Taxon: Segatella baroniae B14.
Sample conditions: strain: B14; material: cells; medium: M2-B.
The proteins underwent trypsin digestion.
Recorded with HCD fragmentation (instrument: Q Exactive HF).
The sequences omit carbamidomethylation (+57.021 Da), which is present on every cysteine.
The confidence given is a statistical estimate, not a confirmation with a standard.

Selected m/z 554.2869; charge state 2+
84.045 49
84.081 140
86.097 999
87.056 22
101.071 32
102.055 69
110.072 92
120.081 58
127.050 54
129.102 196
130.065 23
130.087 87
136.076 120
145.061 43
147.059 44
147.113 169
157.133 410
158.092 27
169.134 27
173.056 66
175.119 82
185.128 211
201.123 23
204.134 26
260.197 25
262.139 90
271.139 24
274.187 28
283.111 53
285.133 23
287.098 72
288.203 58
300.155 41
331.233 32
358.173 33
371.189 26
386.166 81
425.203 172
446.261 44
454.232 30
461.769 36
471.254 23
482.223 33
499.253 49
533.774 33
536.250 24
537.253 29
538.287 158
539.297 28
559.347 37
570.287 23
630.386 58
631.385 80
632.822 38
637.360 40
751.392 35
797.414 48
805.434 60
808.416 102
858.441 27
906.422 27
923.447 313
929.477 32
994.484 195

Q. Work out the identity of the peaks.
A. 147.11 y1 +K | 262.14 y2 +D | 425.20 y3 +Y | 538.29 y4 +L | 637.36 y5 +V | 751.39 y6 +N | 808.42 y7 +G | 923.45 y8 +N[Deamidated] | 994.48 y9 +A | 185.13 b2 +LA | 300.16 b3 +N[Deamidated] | 570.29 b6 +GNV | 129.10 y1-H2O | 130.09 y1-NH3 | 906.42 y8-NH3 | 157.13 a2 | 145.06 internal N[Deamidated]G-CO | 173.06 internal N[Deamidated]G | 271.14 internal GNV | 287.10 internal N[Deamidated]GN | 386.17 internal N[Deamidated]GNV | 84.08 immonium K-NH3 | 86.10 immonium L/I | 87.06 immonium N | 136.08 immonium Y

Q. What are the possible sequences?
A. LAN[Deamidated]GNVLYDK
Estimated probability: 0.99

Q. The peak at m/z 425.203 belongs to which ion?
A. m/z 425.203 represents y3, namely the last 3 residues (YDK), charge 1+.

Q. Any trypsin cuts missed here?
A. Count: 0.

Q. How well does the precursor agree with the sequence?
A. The mass error is -1.4 ppm, as the calculated m/z is 554.2877.

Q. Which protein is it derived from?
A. Uncharacterized protein (PBR_1494, D8DTR0), residues 413 to 422.